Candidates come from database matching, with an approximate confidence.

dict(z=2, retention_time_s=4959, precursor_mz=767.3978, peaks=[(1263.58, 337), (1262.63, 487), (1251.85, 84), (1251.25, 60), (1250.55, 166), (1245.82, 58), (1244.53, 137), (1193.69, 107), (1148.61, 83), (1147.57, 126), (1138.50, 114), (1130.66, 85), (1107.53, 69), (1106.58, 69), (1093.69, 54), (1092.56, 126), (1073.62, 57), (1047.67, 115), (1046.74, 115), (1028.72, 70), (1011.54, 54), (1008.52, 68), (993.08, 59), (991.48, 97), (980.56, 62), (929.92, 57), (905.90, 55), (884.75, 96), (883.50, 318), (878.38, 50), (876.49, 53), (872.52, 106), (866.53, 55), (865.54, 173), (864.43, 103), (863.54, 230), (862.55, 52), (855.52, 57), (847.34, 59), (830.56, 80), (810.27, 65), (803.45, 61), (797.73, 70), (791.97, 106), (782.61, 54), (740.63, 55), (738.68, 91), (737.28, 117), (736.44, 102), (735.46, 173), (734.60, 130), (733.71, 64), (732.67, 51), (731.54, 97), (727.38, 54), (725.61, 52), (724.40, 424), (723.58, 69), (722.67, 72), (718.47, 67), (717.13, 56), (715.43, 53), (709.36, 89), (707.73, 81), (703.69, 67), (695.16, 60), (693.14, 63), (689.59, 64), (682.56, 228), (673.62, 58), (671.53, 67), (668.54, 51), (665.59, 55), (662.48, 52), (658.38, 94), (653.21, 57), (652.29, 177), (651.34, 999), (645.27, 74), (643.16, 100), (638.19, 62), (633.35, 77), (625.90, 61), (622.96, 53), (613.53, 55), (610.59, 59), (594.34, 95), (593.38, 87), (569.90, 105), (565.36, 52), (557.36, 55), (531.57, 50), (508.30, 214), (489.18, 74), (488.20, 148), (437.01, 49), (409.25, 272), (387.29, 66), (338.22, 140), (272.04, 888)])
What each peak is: 651.34 [y5], 272.04 [y2], 1262.63 [b12], 1263.58 [b12 13C], 883.50 [b9], 863.54 [y7], 682.56 [y12^2+], 652.29 [y5 13C], 865.54 [b9-H2O], 1250.55 [y11], 488.20 [y4], 1244.53 [b12-H2O], 1147.57 [b11], 1046.74 [b10], 1193.69 [y10], 864.43 [y7 13C], 991.48 [y8], 1130.66 [b11-NH3], 1148.61 [b11 13C], 633.35 [y5-H2O], 1106.58 [y9], 671.53 [b7], 387.29 [y3]
Top hit: GLLGSDQVLYTDPR
Est. probability: 99%
Modifications: none; Molecular formula: C67H108N18O23; Monoisotopic mass: 1532.7835 Da; Mass error: -1.6 ppm; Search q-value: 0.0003; Precursor neutral mass: 1532.781 Da

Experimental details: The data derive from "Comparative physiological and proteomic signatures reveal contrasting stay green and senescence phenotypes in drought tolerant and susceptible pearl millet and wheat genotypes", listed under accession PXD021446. The study covers Triticum aestivum and [Pennisetum] glaucum subsp. monodii. Protein digestion was performed with trypsin. Instrument: LTQ Orbitrap Elite (fragmentation by CID). Low-resolution MS/MS; allow 0.5 m/z on fragment masses.